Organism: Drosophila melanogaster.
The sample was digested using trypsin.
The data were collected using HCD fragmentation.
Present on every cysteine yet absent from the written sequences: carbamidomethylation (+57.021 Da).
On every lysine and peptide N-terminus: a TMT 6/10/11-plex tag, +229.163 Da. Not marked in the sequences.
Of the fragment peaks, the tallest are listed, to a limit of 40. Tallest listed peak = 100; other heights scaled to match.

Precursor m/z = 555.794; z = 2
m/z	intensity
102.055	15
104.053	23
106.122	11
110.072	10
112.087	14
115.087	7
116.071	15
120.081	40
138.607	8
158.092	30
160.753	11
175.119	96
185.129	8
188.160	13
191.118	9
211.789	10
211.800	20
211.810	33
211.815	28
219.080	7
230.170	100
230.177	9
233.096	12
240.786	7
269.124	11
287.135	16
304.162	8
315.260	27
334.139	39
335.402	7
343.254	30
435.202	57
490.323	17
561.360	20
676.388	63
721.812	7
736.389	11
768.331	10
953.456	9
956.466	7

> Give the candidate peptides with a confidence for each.
LFADMER
Certainty: confident

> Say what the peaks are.
102.055: imm. E, 104.053: imm. M, 112.087: imm. R-NH3, 120.081: imm. F, 158.092: y1-NH3, 175.119: y1, 230.170: cleaved tag, 287.135: y2-NH3, 304.162: y2, 315.260: a1, 334.139: int FAD, 343.254: b1, 435.202: y3, 490.323: b2, 561.360: b3, 676.388: b4, 768.331: y6

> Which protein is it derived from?
LD07883p (Dmel\CG10375, Q9VCH9), residues 167 to 173.

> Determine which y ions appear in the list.
y1, y2, y3 and y6.